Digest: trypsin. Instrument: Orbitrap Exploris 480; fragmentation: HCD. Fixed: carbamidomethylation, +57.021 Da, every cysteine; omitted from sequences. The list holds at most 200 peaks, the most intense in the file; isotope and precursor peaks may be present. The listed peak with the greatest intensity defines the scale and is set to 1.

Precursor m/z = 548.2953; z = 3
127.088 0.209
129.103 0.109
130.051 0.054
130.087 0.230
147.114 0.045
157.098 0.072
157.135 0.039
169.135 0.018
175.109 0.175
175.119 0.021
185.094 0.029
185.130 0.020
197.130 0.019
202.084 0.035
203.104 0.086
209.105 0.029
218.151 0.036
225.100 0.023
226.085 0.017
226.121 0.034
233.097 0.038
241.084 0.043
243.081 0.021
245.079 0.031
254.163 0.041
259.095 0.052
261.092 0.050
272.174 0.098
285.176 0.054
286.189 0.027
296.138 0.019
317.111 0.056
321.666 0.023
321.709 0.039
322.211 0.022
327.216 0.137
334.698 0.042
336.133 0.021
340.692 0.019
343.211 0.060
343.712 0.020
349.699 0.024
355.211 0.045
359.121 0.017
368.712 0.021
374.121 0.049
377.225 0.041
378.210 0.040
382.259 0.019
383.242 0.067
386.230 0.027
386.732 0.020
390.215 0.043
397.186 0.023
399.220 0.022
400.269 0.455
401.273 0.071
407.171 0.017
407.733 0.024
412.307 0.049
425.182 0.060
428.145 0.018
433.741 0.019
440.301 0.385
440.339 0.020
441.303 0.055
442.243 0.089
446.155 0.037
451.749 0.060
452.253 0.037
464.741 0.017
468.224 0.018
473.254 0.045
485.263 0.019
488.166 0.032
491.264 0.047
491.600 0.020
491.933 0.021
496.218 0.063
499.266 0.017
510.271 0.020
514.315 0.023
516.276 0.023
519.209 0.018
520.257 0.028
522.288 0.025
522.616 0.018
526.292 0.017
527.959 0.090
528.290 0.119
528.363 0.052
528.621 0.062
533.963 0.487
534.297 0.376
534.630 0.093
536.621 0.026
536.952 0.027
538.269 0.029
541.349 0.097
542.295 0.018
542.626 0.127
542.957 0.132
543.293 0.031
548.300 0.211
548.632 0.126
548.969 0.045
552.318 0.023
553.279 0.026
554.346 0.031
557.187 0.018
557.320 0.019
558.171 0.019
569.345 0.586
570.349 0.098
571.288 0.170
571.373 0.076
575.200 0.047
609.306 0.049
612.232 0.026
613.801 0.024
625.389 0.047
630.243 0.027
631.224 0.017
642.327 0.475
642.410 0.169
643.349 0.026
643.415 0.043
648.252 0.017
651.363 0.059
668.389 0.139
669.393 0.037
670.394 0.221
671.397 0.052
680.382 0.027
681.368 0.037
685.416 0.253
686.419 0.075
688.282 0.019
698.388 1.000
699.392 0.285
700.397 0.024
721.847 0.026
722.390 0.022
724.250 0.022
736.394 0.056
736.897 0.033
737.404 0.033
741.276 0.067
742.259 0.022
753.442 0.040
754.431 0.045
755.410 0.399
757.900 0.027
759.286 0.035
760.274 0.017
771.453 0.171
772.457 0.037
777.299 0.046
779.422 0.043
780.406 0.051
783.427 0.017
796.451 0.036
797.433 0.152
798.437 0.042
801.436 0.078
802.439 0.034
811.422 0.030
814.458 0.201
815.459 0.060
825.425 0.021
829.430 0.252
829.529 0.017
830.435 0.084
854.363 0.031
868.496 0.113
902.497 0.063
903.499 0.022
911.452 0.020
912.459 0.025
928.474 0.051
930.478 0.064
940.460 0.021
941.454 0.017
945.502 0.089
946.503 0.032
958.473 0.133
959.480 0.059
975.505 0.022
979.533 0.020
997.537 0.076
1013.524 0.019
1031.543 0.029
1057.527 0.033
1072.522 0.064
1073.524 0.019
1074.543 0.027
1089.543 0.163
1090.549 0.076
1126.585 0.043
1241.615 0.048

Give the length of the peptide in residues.
It has 13 residues.

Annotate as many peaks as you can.
147.114 y1; 400.269 y3; 571.373 y4; 286.189 y4++; 685.416 y5; 343.211 y5++; 814.458 y6; 407.733 y6++; 945.502 y7; 473.254 y7++; 1074.543 y8; 327.216 b3; 440.301 b4; 569.345 b5; 285.176 b5++; 698.388 b6; 349.699 b6++; 829.430 b7; 958.473 b8; 1072.522 b9; 129.103 y1-H2O; 130.087 y1-NH3; 382.259 y3-H2O; 383.242 y3-NH3; 554.346 y4-NH3; 668.389 y5-NH3; 334.698 y5-NH3++; 796.451 y6-H2O; 797.433 y6-NH3; 399.220 y6-NH3++; 928.474 y7-NH3; 464.741 y7-NH3++; 1057.527 y8-NH3; 552.318 b5-NH3; 680.382 b6-H2O; 681.368 b6-NH3; 340.692 b6-H2O++; 811.422 b7-H2O; 940.460 b8-H2O; 613.801 b10-NH3++; 412.307 a4; 541.349 a5; 670.394 a6; 801.436 a7; 930.478 a8; 542.295 precursor-H2O+++; 542.626 precursor-NH3+++; 548.300 precursor+++; 157.135 int(AL-CO); 185.130 int(AL); 233.097 int(EM-CO); 241.084 int(EE-H2O); 243.081 int(EM-H2O); 254.163 int(PR); 259.095 int(EE); 261.092 int(EM); 343.712 y5++ isotope; 401.273 y3 isotope; 441.303 b4 isotope; 542.957 precursor-NH3+++ isotope; 543.293 precursor-NH3+++ 2nd isotope; 548.632 precursor+++ isotope; 548.969 precursor+++ 2nd isotope; 570.349 b5 isotope; 669.393 y5-NH3 isotope; 671.397 a6 isotope; 686.419 y5 isotope; 699.392 b6 isotope; 700.397 b6 2nd isotope; 798.437 y6-NH3 isotope; 802.439 a7 isotope; 815.459 y6 isotope; 830.435 b7 isotope; 946.503 y7 isotope; 959.480 b8 isotope; 1073.524 b9 isotope

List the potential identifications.
RVALEEMENK[+43.0058]PRK (strong, 90%)

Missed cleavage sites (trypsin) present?
2, C-terminal to R1 and R12.